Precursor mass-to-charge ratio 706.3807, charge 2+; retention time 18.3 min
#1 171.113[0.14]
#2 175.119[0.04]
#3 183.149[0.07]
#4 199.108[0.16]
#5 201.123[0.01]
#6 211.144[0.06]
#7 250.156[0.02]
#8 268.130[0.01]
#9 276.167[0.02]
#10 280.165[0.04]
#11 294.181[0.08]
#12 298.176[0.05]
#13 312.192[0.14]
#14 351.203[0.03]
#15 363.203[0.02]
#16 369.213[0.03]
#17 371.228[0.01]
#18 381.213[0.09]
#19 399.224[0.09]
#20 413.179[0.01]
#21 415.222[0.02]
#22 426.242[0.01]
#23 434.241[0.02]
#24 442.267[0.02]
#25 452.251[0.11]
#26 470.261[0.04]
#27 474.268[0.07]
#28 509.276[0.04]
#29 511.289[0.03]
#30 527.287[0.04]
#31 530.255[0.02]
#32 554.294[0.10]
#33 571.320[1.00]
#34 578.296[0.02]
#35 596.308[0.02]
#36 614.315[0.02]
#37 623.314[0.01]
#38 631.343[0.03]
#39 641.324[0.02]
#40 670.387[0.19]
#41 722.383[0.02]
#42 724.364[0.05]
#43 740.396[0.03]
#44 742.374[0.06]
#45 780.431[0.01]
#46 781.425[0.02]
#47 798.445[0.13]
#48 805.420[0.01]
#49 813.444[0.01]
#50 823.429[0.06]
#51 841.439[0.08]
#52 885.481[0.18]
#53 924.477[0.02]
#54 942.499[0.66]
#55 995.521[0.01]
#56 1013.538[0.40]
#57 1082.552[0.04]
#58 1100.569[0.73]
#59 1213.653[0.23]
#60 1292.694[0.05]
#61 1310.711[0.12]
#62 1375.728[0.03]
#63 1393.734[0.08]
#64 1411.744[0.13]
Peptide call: TPLSAGSQVPPTTR - 99%
Elemental formula: C60H102N18O21; Order taken from the database: P11-T12
Ions assigned:
- 175.119: y1 +R
- 276.167: y2 +T
- 474.268: y4 +PT
- 571.320: y5 +P
- 670.387: y6 +V
- 798.445: y7 +Q
- 885.481: y8 +S
- 942.499: y9 +G
- 1013.538: y10 +A
- 1100.569: y11 +S
- 1213.653: y12 +L
- 1310.711: y13 +P
- 199.108: b2 +TP
- 312.192: b3 +L
- 399.224: b4 +S
- 470.261: b5 +A
- 527.287: b6 +G
- 614.315: b7 +S
- 742.374: b8 +Q
- 841.439: b9 +V
- 554.294: y5-17
- 780.431: y7-18
- 781.425: y7-17
- 434.241: y8-18^2
- 995.521: y10-18
- 1082.552: y11-18
- 1292.694: y13-18
- 294.181: b3-18
- 381.213: b4-18
- 452.251: b5-18
- 509.276: b6-18
- 596.308: b7-18
- 724.364: b8-18
- 823.429: b9-18
- 171.113: a2
- 371.228: a4
- 442.267: a5
- 813.444: a9
- 183.149: PL-28 internal
- 201.123: LS internal
- 211.144: PL internal
- 280.165: PLS-18 internal
- 298.176: PLS internal
- 369.213: PLSA internal

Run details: Species: Acanthamoeba castellanii str. Neff. Sample details: strain: Neff; material: purified mature cyst walls. The digestion used trypsin.